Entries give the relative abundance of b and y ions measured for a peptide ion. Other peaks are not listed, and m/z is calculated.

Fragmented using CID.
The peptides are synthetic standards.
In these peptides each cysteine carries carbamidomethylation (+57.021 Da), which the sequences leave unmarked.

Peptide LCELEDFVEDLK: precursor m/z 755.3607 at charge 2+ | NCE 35
260.20 9 y2
274.12 22 b2
375.22 12 y3
375.71 2 y6 2+
403.16 32 b3
504.27 29 y4
516.25 18 b4
554.28 2 y9 2+
603.33 19 y5
618.80 2 y10 2+
645.29 19 b5
698.82 39 y11 2+
750.40 3 y6
865.43 61 y7
907.39 10 b7
994.47 77 y8
1006.46 20 b8
1107.56 59 y9
1135.50 12 b9
1236.60 100 y10
1250.52 14 b10
1363.61 11 b11
1396.63 1 y11

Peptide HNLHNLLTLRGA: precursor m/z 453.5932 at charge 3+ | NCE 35
183.10 1 b3 2+
252.11 18 b2
259.16 2 y5 2+
303.18 3 y3
308.65 98 b5 2+
365.19 100 b3
372.24 2 y7 2+
416.26 29 y4
421.74 44 b7 2+
429.26 2 y8 2+
472.26 8 b8 2+
497.79 5 y9 2+
502.25 20 b4
517.31 94 y5
528.80 1 b9 2+
554.34 6 y10 2+
606.85 3 b10 2+
611.36 17 y11 2+
616.30 9 b5
630.39 75 y6
729.38 5 b6
743.48 12 y7
857.52 4 y8

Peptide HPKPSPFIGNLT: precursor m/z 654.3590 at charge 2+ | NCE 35
233.15 2 y2
235.12 14 b2
404.21 2 y4
452.76 5 b8 2+
481.27 3 b9 2+
517.30 7 y5
537.30 2 y10 2+
538.29 28 b10 2+
547.30 3 b5
585.83 70 y11 2+
594.83 100 b11 2+
644.35 2 b6
761.42 4 y7
791.42 8 b7
904.50 18 b8
945.50 11 y9
961.53 4 b9
1073.60 14 y10
1075.57 6 b10
1170.65 8 y11

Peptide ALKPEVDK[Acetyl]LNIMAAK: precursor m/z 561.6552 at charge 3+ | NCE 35
185.13 4 b2
218.15 7 y2
289.19 15 y3
313.22 7 b3
324.18 3 y6 2+
377.21 3 b7 2+
380.72 9 y7 2+
420.23 32 y4
462.26 43 b8 2+
465.78 14 y8 2+
518.81 32 b9 2+
523.29 23 y9 2+
533.31 23 y5
539.32 5 b5
572.82 2 y10 2+
575.83 7 b10 2+
632.37 25 b11 2+
638.39 14 b6
647.35 100 y6
685.87 38 y12 2+
697.89 16 b12 2+
733.41 13 b13 2+
749.92 52 y13 2+
753.41 7 b7
760.44 51 y7
768.93 21 b14 2+
806.46 4 y14 2+
923.52 20 b8
930.54 4 y8
1036.60 4 b9
1045.57 1 y9

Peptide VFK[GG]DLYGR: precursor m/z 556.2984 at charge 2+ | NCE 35
175.12 4 y1
232.14 24 y2
247.14 12 b2
359.20 1 b5 2+
395.20 43 y3
433.23 77 y6 2+
440.73 2 b6 2+
469.24 1 b7 2+
489.28 59 b3
506.76 100 y7 2+
508.29 33 y4
604.31 13 b4
623.31 98 y5
717.39 18 b5
865.45 77 y6
880.46 25 b6
937.48 5 b7
1012.52 4 y7

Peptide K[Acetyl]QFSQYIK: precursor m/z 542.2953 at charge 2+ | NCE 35
260.20 5 y2
299.17 37 b2
423.26 9 y3
446.24 14 b3
533.27 25 b4
551.32 4 y4
638.35 29 y5
661.33 4 b5
785.42 100 y6
824.39 8 b6
913.48 8 y7
937.48 15 b7

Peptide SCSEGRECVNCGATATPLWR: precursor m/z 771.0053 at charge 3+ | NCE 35
248.07 2 b2
286.17 2 y4 2+
339.14 1 b6 2+
361.20 3 y2
422.74 2 y7 2+
458.26 1 y8 2+
464.14 3 b4
474.28 3 y3
483.67 10 b8 2+
486.77 3 y9 2+
521.17 2 b5
533.21 3 b9 2+
566.78 9 y10 2+
571.34 45 y4
590.23 9 b10 2+
623.80 14 y11 2+
670.24 28 b11 2+
672.38 43 y5
673.34 20 y12 2+
677.27 6 b6
698.76 12 b12 2+
734.27 58 b13 2+
743.42 48 y6
753.35 50 y13 2+
784.80 12 b14 2+
806.31 4 b7
817.87 4 y14 2+
820.32 23 b15 2+
844.47 42 y7
870.84 36 b16 2+
895.92 2 y15 2+
915.50 14 y8
924.44 7 y16 2+
966.34 9 b8
972.53 19 y9
988.96 5 y17 2+
1032.47 100 y18 2+
1065.41 15 b9
1112.49 3 y19 2+
1132.56 3 y10
1179.45 5 b10
1246.60 3 y11
1467.54 2 b13

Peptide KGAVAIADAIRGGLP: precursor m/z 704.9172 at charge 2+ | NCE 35
229.15 2 y2
257.16 2 b3
342.21 2 y7 2+
343.20 1 y4
356.23 9 b4
399.23 3 b9 2+
399.73 2 y8 2+
427.27 11 b5
455.77 2 b10 2+
491.79 3 y10 2+
499.30 11 y5
527.31 4 y11 2+
533.82 13 b11 2+
540.35 25 b6
562.33 3 b12 2+
576.84 4 y12 2+
590.84 22 b13 2+
611.39 10 b7
612.38 12 y6
640.87 13 y14 2+
647.39 100 b14 2+
683.42 43 y7
726.41 14 b8
797.45 6 b9
798.45 18 y8
869.48 46 y9
910.54 7 b10
982.57 26 y10
1053.61 26 y11
1066.64 2 b11
1123.66 1 b12
1152.67 4 y12
1180.68 4 b13
1223.71 3 y13
1280.73 11 y14
1293.76 6 b14

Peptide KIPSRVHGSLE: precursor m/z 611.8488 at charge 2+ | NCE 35
242.19 12 b2
261.14 3 y2
341.22 1 b6 2+
405.20 3 y4
409.75 2 b7 2+
438.26 3 b8 2+
481.78 5 b9 2+
491.26 72 y9 2+
538.32 30 b10 2+
542.26 8 y5
547.80 40 y10 2+
582.37 3 b5
681.44 5 b6
818.50 10 b7
875.52 2 b8
884.46 2 y8
981.51 100 y9
1094.60 5 y10

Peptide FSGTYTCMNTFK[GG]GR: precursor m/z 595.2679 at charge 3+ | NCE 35
175.12 2 y1
232.14 10 y2
235.11 22 b2
292.13 2 b3
311.18 6 y4 2+
361.70 8 y5 2+
393.18 8 b4
418.72 10 y6 2+
474.28 25 y3
484.24 10 y7 2+
556.24 25 b5
564.26 35 y8 2+
614.78 23 y9 2+
621.35 23 y4
657.29 7 b6
696.31 63 y10 2+
722.39 20 y5
746.84 24 y11 2+
775.35 100 y12 2+
805.34 3 b13 2+
817.32 7 b7
818.86 61 y13 2+
836.44 18 y6
948.36 4 b8
967.48 1 y7
1062.40 3 b9

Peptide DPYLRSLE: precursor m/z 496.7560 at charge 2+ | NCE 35
148.06 19 y1
213.09 17 b2
261.14 13 y2
309.18 2 y5 2+
348.18 11 y3
366.69 9 b6 2+
376.15 79 b3
390.72 83 y6 2+
423.23 55 b7 2+
439.24 74 y7 2+
489.23 40 b4
504.28 94 y4
617.36 100 y5
645.34 34 b5
732.37 19 b6
780.43 66 y6
845.45 74 b7